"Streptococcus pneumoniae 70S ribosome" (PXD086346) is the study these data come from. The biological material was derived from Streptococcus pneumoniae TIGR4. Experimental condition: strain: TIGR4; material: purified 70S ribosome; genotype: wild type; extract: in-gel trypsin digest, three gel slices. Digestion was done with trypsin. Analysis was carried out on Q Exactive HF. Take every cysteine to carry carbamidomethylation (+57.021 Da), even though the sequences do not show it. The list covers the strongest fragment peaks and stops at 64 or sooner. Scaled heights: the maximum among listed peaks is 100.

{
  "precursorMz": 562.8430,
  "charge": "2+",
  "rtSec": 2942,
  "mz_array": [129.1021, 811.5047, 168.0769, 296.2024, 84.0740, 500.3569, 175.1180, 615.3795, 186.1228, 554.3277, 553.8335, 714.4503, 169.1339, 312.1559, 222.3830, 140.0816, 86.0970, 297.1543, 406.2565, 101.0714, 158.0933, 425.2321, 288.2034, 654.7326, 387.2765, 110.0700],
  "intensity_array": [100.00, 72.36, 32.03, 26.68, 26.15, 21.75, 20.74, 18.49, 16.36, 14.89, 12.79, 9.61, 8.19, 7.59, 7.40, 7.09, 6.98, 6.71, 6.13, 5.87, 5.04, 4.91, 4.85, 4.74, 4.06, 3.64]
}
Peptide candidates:
  QGKPVDIVLR [secure]
Mods: none
Molecular formula: C50H89N15O14
Theoretical neutral mass: 1123.6713 Da
Error: +0.1 ppm
Species: Streptococcus pneumoniae
Measured neutral mass: 1123.671 Da
Assigned peaks: 811.5047 y_7, 168.0769 b_2-H2O, 500.3569 y_4, 175.1180 y_1, 615.3795 y_5, 186.1228 int(GK), 554.3277 precursor-NH3++, 553.8335 precursor-H2O++, 714.4503 y_6, 312.1559 int(PVD), 86.0970 L/I immonium, 297.1543 b_3-NH3, 406.2565 y_7++, 101.0714 a_1, 158.0933 a_2, 288.2034 y_2, 387.2765 y_3